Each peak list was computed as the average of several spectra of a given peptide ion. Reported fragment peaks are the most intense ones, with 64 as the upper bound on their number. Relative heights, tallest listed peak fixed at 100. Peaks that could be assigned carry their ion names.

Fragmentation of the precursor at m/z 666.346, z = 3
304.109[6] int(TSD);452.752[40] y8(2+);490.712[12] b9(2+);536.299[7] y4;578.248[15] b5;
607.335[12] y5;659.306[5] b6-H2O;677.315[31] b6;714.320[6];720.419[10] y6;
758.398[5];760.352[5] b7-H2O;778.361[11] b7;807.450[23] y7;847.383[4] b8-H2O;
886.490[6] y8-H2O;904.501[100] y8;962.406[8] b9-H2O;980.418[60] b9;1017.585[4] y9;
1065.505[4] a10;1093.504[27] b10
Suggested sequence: EHPDVVTSDLPSIAFLEK (prob. 0.99)
Modified residues: none | Molecular formula: C90H141N21O30 | Theoretical neutral mass: 1996.0153 Da

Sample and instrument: In terms of species, the sample is from Zea mays. The fragments were produced by CID.